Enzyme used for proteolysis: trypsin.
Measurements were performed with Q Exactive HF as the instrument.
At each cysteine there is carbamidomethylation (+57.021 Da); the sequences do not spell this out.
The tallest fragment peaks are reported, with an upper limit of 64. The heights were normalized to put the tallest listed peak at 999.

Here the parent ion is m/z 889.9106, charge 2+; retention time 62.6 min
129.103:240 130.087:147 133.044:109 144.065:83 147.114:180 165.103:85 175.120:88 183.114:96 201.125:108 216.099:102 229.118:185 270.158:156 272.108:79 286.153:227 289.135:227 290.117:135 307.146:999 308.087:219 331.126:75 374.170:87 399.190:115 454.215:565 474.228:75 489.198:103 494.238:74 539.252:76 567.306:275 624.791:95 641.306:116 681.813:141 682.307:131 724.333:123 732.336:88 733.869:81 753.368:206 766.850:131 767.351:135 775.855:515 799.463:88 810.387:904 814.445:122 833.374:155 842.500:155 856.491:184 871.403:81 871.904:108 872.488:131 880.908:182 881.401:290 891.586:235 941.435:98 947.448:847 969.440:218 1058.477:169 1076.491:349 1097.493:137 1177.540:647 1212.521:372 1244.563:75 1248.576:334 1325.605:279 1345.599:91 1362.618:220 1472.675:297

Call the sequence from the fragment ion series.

The precursor ion at m/z 889.9106 carries charge 2+, so its neutral mass is 1777.807 Da.

Take water plus a proton (19.018) as the start and read the y series from the C-terminus:
y1 147.114: +128.096 = K
y2 307.146: +160.032 = C(+57.02)
y3 454.215: +147.069 = F
y ion 753.368: +299.153 = a gap consistent with L/I + W
y ion 810.387: +57.019 = G
y ion 947.448: +137.061 = H
y ion 1076.491: +129.043 = E
y ion 1177.540: +101.049 = T
y ion 1248.576: +71.036 = A
y ion 1362.618: +114.042 = N
Beyond the last y ion, up to the whole peptide (MH+): 416.20 = a gap (residues unknown)

Start at 1.007 (a proton) and follow the b series from the N-terminus:
b2 229.118: +228.111 = a gap consistent with D + L/I, or E + V, or M + P
b ion 969.440: +740.322 = a gap (residues unknown)
b ion 1212.521: +243.081 = a gap consistent with D + Q, or E + N, or G + W
b ion 1325.605: +113.084 = L/I
b ion 1472.675: +147.070 = F
Difference between MH+ less water and the last b ion: 288.13 = a gap consistent with C(+57.02) + K

Across the two ladders, b 229.118 to the complement of y 1362.618: 188.09 = a gap consistent with S + T
Across the two ladders, b 1212.521 to the complement of y 753.368: 186.07 = a gap consistent with W, or A + D, or E + G

Together the steps give [228.111 Da][188.09 Da]NATEHG[186.07 Da]LFCK, with each open stretch written as its mass. Leu and Ile weigh the same, so both are written L.

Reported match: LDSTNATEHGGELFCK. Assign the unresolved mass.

228.111 = LD (calculated 228.111)
188.09 = ST (calculated 188.080)
186.07 = GE (calculated 186.064)
The whole peptide comes to 1777.794 Da, against 1777.807 measured.

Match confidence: 99%
Explained peaks: 147.114 = y1; 307.146 = y2; 454.215 = y3; 753.368 = y6; 810.387 = y7; 947.448 = y8; 474.228 = y8 2+; 1076.491 = y9; 1177.540 = y10; 1248.576 = y11; 624.791 = y11 2+; 1362.618 = y12; 681.813 = y12 2+; 732.336 = y13 2+; 775.855 = y14 2+; 833.374 = y15 2+; 229.118 = b2; 969.440 = b9; 1212.521 = b12; 1325.605 = b13; 1472.675 = b14; 129.103 = y1-H2O; 130.087 = y1-NH3; 289.135 = y2-H2O; 290.117 = y2-NH3; 1058.477 = y9-H2O; 1345.599 = y12-NH3; 766.850 = y14-H2O 2+; 399.190 = b4-H2O; 201.125 = a2; 941.435 = a9; 880.908 = p-H2O 2+; 881.401 = p-NH3 2+; 216.099 = internal TN; 374.170 = internal STNA; 133.044 = Imm-C(cam); 767.351 = y14-H2O 2+ 13C